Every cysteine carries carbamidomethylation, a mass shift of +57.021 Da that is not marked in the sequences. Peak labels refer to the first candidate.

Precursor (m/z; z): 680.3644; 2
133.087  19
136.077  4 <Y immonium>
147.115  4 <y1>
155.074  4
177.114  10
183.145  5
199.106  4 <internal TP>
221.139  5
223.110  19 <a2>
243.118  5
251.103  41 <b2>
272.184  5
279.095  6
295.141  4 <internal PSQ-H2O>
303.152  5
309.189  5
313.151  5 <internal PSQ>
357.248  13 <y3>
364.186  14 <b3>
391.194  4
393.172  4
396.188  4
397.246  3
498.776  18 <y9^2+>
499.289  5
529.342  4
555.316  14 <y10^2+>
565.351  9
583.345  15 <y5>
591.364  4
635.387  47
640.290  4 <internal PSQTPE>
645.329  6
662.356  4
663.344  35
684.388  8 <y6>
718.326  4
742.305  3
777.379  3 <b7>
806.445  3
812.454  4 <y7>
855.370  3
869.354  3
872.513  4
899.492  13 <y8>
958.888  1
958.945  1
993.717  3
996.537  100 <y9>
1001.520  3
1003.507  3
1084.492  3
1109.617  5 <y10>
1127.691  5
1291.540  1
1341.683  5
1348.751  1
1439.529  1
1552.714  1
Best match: SYLPSQTPEPLK (confidence 99%)
Mods: none
Molecular formula: C62H98N14O20
Intensity explained: 54%
Precursor neutral mass: 1358.714 Da
Residues whose order the peaks leave open: S1-Y2, P8-E9, P10-L11

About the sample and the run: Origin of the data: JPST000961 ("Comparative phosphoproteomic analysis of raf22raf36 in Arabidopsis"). The sample was prepared from Arabidopsis thaliana. Digestion: trypsin. For these measurements the instrument was TripleTOF 5600.